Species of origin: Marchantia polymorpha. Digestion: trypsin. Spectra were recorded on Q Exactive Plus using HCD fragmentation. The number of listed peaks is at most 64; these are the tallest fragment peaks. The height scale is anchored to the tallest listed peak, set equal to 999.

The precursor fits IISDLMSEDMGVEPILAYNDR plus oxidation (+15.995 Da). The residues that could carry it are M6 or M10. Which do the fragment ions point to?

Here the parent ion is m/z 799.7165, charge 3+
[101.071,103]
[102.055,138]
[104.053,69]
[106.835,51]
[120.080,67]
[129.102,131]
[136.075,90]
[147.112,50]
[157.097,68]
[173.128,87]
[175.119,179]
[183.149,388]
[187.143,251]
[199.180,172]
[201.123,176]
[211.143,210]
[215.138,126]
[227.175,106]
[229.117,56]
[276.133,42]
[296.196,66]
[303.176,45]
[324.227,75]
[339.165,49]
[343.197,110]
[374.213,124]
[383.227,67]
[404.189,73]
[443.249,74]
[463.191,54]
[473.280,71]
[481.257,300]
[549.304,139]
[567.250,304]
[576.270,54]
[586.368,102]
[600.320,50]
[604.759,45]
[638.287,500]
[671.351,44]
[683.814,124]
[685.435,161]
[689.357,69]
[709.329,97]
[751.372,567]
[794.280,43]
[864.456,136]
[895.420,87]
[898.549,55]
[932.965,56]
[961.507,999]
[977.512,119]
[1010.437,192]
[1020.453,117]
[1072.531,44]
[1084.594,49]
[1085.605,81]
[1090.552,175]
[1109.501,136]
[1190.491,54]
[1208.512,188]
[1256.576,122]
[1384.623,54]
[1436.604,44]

The evidence from b6 at 689.357 and b9 at 1020.453 fits M6 and not M10. The site is M6, that is, IISDLM[Oxidation]SEDMGVEPILAYNDR.

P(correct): 0.98
Explained peaks:
mz,ion
102.055,imm. E
104.053,imm. M
129.102,int(GV-CO)
136.075,imm. Y
157.097,int(GV)
175.119,y1
183.149,int(PI-CO)
199.180,a2
211.143,int(PI)
227.175,b2
229.117,int(DL)
296.196,b3-H2O
324.227,int(PIL)
404.189,y3
481.257,y8++
567.250,y4
638.287,y5
689.357,b6
751.372,y6
864.456,y7
961.507,y8
1020.453,b9
1072.531,y9-H2O
1090.552,y9
1208.512,b11
Probably co-isolated: VTIEPAAGGEATTLDANVVLVAAGR, 3+, precursor 799.10. Ions: b2 201.123, y3 303.176, y4 374.213, b4 443.249, y5 473.280, y6 586.368, y7 685.435, y9 898.549